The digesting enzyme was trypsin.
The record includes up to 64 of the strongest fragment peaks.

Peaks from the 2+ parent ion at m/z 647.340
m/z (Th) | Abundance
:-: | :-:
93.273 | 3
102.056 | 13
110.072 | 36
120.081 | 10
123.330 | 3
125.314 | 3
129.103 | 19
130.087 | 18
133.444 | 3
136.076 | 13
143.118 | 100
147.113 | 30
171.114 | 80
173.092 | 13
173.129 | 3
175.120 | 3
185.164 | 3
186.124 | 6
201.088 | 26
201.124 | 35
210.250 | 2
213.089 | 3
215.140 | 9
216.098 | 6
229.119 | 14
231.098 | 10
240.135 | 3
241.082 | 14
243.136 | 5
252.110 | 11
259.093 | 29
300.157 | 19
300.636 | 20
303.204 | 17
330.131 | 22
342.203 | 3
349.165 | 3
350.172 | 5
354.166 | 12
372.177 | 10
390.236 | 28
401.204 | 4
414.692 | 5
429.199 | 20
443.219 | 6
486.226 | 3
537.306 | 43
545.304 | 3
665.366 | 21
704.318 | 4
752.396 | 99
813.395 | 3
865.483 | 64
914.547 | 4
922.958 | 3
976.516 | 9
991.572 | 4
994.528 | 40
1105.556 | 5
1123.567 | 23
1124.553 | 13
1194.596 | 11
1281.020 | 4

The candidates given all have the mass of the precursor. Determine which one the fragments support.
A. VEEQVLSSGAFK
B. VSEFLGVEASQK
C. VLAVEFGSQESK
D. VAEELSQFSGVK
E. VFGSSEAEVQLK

VAEELSQFSGVK, option D. Matches (b and y ions) = 4 for A, 2 for B, 2 for C, 13 for D and 2 for E.

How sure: firm
Labelled peaks: 143.118: a2 | 752.396: y7 | 171.114: b2 | 865.483: y8 | 537.306: y5 | 994.528: y9 | 201.124: internal LS | 147.113: y1 | 259.093: internal EE | 390.236: y4 | 201.088: internal AE | 1123.567: y10 | 330.131: internal AEE | 665.366: y6 | 429.199: b4 | 129.103: y1-H2O | 300.157: b3 | 130.087: y1-NH3 | 303.204: y3 | 241.082: internal EE-H2O | 102.056: imm E | 173.092: internal AE-CO | 354.166: internal EEL-H2O | 1194.596: y11 | 120.081: imm F | 231.098: internal EE-CO | 372.177: internal EEL | 976.516: y9-H2O | 215.140: internal EL-CO | 216.098: internal SQ | 1105.556: y10-H2O | 243.136: internal EL | 401.204: a4 | 173.129: internal LS-CO